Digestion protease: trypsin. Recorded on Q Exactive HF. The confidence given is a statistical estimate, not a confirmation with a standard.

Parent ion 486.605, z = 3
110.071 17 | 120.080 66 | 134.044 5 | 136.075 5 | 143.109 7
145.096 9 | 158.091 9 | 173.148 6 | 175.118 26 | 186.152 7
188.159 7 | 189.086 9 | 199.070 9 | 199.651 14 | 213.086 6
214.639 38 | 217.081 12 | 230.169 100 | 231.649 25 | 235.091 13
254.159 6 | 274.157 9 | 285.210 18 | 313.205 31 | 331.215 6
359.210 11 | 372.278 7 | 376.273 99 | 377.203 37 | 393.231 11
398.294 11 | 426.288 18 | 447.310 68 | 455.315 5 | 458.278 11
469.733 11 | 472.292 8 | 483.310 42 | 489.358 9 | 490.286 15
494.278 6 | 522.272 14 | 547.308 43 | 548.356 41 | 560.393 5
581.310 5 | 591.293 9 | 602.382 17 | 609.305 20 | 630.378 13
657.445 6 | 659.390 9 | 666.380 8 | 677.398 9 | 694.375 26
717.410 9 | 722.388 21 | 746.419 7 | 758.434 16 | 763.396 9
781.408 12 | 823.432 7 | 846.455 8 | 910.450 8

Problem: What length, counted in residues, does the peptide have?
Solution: The peptide has 9 residues.

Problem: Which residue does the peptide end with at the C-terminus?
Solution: Lysine, K.

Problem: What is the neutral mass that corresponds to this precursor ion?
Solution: 1456.793 Da, obtained as 3 × (m/z − 1.00728).

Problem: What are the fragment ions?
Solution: F immonium 120.080, intact tag 230.169, y1 376.273, b1 377.203, b2-CH4SO 426.288, y2 447.310, b3-CH4SO 483.310, b2 490.286, b3 547.308, y3 548.356, b4-CH4SO 630.378, y4-H2O 659.390, a4 666.380, y4 677.398, b4 694.375, b5-CH4SO 717.410, y5-H2O 746.419, b5-H2O 763.396, b5 781.408, b6-CH4SO 846.455, b6 910.450

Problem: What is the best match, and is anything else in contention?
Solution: [TMT6plex]-M[Oxidation]IGFSETAK[TMT6plex], very high, 99%

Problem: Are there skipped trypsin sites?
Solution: Missed cleavages: none.